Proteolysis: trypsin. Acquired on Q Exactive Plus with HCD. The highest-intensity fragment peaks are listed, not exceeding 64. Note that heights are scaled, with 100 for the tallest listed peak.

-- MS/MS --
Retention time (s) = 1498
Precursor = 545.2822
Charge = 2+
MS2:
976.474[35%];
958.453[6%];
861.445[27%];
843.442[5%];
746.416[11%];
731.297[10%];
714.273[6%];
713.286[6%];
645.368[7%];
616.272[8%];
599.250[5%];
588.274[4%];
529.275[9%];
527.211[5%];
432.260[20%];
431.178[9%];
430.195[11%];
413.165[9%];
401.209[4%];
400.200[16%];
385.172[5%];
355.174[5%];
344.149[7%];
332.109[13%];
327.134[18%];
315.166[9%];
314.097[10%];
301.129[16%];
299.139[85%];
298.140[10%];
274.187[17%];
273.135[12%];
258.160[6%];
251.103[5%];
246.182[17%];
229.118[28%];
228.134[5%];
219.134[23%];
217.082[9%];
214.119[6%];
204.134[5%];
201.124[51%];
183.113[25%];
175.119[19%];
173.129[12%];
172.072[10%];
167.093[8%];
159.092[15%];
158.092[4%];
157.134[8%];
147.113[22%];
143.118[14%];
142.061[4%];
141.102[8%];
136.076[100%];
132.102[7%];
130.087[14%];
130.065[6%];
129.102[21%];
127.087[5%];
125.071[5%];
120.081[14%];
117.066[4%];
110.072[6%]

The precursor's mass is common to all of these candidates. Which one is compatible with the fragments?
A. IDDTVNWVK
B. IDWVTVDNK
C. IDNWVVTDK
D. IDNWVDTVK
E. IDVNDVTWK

The peptide is IDDTVNWVK (A). b and y ions matched: 9 for A, 4 for B, 4 for C, 5 for D and 4 for E.

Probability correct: 99%
Explained peaks:
- y1-18, 129.102
- y1-17, 130.087
- y1, 147.113
- imm. W, 159.092
- a2, 201.124
- b2, 229.118
- y2, 246.182
- int DDT-18, 314.097
- int TVN, 315.166
- int DDT, 332.109
- b3, 344.149
- int VNW, 400.200
- int DTVN, 430.195
- int DDTV, 431.178
- y3, 432.260
- y4-17, 529.275
- y5, 645.368
- y6, 746.416
- y7-18, 843.442
- y7, 861.445
- y8-18, 958.453
- y8, 976.474